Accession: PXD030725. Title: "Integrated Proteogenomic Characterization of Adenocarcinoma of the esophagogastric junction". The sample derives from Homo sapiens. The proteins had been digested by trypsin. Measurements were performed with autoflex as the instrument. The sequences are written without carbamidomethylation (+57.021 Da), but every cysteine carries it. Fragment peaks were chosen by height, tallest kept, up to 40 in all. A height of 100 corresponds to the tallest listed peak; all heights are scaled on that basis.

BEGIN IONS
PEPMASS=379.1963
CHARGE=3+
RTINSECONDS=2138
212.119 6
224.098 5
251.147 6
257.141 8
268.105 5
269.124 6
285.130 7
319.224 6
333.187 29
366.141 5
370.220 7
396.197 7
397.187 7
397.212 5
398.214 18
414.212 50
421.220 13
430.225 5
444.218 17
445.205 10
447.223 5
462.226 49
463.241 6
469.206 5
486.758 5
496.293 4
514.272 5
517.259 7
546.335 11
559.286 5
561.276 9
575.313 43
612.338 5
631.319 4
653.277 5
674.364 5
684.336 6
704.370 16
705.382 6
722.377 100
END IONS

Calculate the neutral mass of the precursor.
1134.567 Da [(m/z − 1.00728) × 3].

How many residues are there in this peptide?
Residue count: 9.

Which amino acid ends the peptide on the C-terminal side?
Arginine (R).

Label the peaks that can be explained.
722.377 (y6); 414.212 (b3); 462.226 (y4); 575.313 (y5); 333.187 (y3); 398.214 (internal LHF); 444.218 (y4-H2O); 704.370 (y6-H2O); 421.220 (y7-H2O 2+); 445.205 (y4-NH3); 561.276 (b4); 396.197 (b3-H2O); 251.147 (internal LH); 430.225 (y7 2+); 674.364 (b5); 486.758 (y8 2+); 447.223 (internal FLEG)

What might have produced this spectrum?
YLHFLEGTR (confidence 0.99)

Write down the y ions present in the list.
y3, y4, y5, y6, y7 and y8.

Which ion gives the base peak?
The ion y6 gives the peak at m/z 722.377; it corresponds to the last 6 residues (FLEGTR), charge 1+.

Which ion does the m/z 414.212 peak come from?
m/z 414.212: b3, the first 3 residues (YLH), charge 1+.

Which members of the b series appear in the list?
b3, b4 and b5.